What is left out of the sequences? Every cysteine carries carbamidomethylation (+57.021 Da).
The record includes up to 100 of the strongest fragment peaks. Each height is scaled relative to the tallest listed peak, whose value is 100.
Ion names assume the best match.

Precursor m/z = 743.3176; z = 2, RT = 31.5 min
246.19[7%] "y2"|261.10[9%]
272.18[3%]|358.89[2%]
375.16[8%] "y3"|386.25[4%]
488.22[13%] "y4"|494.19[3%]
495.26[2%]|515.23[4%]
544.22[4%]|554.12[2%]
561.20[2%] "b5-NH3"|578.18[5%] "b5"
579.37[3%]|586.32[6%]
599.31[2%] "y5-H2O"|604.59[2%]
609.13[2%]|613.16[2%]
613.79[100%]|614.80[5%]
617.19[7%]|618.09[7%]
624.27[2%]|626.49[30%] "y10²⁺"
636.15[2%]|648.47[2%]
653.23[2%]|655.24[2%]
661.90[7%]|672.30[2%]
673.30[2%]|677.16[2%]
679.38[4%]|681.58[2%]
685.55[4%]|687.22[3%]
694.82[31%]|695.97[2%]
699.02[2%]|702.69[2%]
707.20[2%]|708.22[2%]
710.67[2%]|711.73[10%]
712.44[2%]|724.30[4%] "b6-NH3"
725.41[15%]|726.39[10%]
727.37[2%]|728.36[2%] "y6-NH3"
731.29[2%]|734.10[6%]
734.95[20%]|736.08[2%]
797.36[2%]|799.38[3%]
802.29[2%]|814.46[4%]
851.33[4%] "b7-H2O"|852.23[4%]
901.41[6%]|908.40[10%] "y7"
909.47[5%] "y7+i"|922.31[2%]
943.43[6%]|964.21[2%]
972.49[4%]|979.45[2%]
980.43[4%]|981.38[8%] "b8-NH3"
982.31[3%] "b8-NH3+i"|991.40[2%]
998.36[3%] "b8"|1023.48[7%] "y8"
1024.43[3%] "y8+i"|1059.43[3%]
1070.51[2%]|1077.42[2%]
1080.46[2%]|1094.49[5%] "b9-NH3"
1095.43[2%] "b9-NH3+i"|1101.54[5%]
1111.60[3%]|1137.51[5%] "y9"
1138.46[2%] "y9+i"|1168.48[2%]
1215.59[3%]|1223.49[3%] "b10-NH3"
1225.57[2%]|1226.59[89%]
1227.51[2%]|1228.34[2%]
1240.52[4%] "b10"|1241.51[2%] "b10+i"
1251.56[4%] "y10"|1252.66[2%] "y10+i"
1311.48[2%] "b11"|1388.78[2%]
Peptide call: YANNDM(+31.99)QELEAR, probability 90%
Modified residues: dioxidation on M6
Chemical formula: C59H92N18O25S
Error: +0.3 ppm
Explained intensity: 23%
Source protein: 2-amino-3-ketobutyrate coenzyme A ligase (kbl, P0AB78)
Location: 153-164
Protein's organism: Escherichia coli
Measured neutral mass: 1484.621 Da

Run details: Species of origin: Escherichia coli. The sample: method: C18 nanoLC, Orbitrap Fusion Lumos, positive mode, DDA CID. Proteolysis: trypsin. MS/MS fragmentation: CID. The fragment scans are low resolution (about ±0.5 m/z).